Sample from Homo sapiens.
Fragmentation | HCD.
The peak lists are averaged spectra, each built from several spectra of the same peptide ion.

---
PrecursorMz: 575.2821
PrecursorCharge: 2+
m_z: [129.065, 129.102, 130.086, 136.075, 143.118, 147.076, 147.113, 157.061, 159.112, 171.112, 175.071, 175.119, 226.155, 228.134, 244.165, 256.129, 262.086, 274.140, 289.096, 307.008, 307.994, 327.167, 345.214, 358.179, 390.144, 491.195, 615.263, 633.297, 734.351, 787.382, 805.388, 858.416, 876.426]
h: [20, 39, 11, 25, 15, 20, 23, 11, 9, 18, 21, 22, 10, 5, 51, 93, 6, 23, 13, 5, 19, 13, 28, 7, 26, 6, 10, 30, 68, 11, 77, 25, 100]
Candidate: SSVAATC[Carbamidomethyl]QTPK, 99%
Modifications: carbamidomethylation on C7 | Formula: C46H80N14O18S | Explained intensity: 86% | Protein match: Ribonuclease 7 (RNASE7, Q9H1E1) | Position in protein: 77-87 | Species: Homo sapiens
Ions assigned: {"129.102": "y1-H2O", "130.086": "y1-NH3", "143.118": "internal VA-CO", "147.076": "a2", "147.113": "y1", "157.061": "b2-H2O", "171.112": "internal VA", "175.071": "b2", "226.155": "y2-H2O", "244.165": "y2", "256.129": "b3-H2O", "262.086": "internal TC[Carbamidomethyl]", "274.140": "b3", "289.096": "internal C[Carbamidomethyl]Q", "327.167": "b4-H2O", "345.214": "y3", "390.144": "internal TC[Carbamidomethyl]Q", "491.195": "internal TC[Carbamidomethyl]QT", "633.297": "y5", "734.351": "y6", "787.382": "y7-H2O", "805.388": "y7", "858.416": "y8-H2O", "876.426": "y8"}